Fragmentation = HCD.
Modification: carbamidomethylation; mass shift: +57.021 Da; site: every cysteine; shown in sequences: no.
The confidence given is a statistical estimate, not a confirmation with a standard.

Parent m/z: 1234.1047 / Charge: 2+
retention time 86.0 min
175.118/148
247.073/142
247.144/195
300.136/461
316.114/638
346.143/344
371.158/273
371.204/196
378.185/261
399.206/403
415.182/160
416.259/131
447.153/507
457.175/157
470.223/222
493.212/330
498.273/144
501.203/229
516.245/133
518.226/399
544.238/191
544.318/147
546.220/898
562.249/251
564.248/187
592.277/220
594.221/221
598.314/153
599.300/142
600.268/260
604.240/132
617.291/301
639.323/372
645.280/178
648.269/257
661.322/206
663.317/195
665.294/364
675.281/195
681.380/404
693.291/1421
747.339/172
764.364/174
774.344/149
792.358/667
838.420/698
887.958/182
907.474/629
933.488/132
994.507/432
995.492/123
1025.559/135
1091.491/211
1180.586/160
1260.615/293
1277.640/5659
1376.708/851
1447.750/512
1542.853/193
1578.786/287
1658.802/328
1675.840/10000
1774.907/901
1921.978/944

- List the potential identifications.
  AEDMVFVPMAVPWSPEHQLQR (99%)

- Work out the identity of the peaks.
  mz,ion
175.118,y1
416.259,y3
544.318,y4
681.380,y5
907.474,y7
994.507,y8
1180.586,y9
1277.640,y10
639.323,y10 2+
1376.708,y11
1447.750,y12
1578.786,y13
1675.840,y14
838.420,y14 2+
1774.907,y15
887.958,y15 2+
1921.978,y16
316.114,b3
447.153,b4
546.220,b5
693.291,b6
792.358,b7
1091.491,b10
1260.615,y10-NH3
1658.802,y14-NH3
675.281,b6-H2O
774.344,b7-H2O
518.226,a5
665.294,a6
764.364,a7
247.073,int(DM)
247.144,int(VF)
300.136,int(PMA)
346.143,int(DMV)
378.185,int(MVF)
399.206,int(VPMA)
493.212,int(DMVF)